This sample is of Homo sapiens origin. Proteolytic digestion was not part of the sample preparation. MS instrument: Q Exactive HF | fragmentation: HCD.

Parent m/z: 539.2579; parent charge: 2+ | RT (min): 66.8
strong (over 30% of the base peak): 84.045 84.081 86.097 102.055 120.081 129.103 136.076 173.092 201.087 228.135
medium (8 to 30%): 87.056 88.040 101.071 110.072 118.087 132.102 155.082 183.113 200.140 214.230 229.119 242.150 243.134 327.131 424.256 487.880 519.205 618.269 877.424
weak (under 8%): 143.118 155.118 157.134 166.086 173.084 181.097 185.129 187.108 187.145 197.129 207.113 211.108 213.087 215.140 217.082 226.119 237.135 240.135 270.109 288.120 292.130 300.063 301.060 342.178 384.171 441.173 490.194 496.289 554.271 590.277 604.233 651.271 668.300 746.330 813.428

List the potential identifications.
#1 AESFM(ox)HVQL	secure, 98%

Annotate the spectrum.
m/z 84.045: E-18 immonium
m/z 86.097: L/I immonium
m/z 101.071: Q immonium
m/z 102.055: E immonium
m/z 110.072: H immonium
m/z 120.081: F immonium
m/z 132.102: y1
m/z 173.092: a2
m/z 201.087: b2
m/z 240.135: y4-17^2
m/z 242.150: y2-18
m/z 243.134: y2-17
m/z 270.109: b3-18
m/z 288.120: b3
m/z 384.171: int. M(ox)HV
m/z 496.289: y4
m/z 519.205: int. SFM(ox)H
m/z 813.428: y7-64
m/z 877.424: y7

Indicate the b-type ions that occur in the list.
b2 and b3.

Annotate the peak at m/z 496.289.
At m/z 496.289 the ion is y4, which denotes the last 4 residues (HVQL), charge 1+.